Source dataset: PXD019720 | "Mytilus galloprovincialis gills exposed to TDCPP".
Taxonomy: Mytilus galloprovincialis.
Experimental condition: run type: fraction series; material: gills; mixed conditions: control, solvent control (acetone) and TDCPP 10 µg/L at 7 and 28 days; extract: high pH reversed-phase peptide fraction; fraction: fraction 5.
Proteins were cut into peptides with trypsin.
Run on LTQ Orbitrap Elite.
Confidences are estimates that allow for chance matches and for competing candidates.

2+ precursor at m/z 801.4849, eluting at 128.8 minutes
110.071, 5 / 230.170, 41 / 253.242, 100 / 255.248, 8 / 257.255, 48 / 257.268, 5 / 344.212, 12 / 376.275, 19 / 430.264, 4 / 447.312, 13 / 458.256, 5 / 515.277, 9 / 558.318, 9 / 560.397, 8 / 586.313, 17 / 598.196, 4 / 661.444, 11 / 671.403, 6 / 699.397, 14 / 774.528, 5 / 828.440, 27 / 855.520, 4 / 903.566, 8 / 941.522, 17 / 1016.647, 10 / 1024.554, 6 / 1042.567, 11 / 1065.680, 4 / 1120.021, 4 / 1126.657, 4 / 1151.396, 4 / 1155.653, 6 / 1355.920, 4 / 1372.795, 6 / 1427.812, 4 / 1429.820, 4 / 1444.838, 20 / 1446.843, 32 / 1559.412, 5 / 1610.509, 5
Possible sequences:
1) [TMT6plex]-NNGALELTLAK[TMT6plex] | 75%
Observed mass: 1600.955 Da
Labelled peaks: 376.28 = y1, 447.31 = y2, 560.40 = y3, 661.44 = y4, 774.53 = y5, 903.57 = y6, 1016.65 = y7, 344.21 = b1, 458.26 = b2, 515.28 = b3, 586.31 = b4, 699.40 = b5, 828.44 = b6, 941.52 = b7, 1042.57 = b8, 1155.65 = b9, 1024.55 = b8-H2O, 430.26 = a2, 558.32 = a4, 671.40 = a5, 230.17 = intact tag